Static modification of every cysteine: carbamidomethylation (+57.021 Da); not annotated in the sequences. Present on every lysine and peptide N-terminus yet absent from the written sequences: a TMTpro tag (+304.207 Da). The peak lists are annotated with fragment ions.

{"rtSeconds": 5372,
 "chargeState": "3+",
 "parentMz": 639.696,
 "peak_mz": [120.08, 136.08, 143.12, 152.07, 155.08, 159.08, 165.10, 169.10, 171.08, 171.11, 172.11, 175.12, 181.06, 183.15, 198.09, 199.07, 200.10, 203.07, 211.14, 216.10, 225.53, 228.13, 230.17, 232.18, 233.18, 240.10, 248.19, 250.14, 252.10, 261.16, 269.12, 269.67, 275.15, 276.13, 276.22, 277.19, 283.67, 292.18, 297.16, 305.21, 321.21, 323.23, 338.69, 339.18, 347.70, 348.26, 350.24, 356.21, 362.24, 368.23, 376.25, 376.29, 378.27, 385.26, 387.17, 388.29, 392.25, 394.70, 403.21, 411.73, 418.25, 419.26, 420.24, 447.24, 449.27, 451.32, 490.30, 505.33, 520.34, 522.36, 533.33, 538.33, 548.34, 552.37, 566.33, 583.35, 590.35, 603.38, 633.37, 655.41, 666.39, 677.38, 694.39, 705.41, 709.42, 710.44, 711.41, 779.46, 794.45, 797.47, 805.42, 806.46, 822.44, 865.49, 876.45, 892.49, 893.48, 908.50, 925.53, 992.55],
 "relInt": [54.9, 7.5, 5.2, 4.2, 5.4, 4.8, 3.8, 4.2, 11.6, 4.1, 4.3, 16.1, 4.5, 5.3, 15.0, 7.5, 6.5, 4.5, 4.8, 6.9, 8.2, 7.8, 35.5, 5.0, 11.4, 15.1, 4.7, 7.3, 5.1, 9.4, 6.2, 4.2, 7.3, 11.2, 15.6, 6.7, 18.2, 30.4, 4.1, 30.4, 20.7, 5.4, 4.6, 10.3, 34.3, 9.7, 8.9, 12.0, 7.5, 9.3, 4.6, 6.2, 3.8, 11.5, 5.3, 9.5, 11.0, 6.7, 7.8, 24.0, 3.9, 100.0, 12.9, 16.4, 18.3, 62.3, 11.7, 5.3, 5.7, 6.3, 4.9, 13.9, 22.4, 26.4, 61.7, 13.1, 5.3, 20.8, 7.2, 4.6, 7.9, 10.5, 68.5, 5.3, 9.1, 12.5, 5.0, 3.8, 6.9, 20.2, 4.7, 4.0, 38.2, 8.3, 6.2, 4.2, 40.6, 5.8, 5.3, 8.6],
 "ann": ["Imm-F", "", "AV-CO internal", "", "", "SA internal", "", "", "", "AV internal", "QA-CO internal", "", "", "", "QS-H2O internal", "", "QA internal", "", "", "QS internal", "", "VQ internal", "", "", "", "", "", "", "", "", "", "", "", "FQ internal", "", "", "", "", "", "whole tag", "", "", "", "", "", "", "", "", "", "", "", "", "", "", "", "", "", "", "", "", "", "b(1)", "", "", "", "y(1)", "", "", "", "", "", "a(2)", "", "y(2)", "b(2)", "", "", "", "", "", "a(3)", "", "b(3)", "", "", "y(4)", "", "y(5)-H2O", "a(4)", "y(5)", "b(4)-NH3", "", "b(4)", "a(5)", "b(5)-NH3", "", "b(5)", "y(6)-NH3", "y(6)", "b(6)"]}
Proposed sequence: NFQQAVQSASTK [high, 99%]
Modified residues: only the fixed ones | Molecular formula: C71[13C]14H139N19[15N]4O26 | Calculated monoisotopic mass: 1916.0613 Da | Share of listed intensity explained: 49% | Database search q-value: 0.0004 | From protein: Tumor protein p53 binding protein, 2 (Tp53bp2, A0A8I6AMB5) | Location: 624-635

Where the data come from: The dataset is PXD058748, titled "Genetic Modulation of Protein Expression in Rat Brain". The sample was taken from Rattus norvegicus. Sample details: material: whole brain. Protease: trypsin. The fragmentation method was HCD, and the measurements were made on Orbitrap Fusion.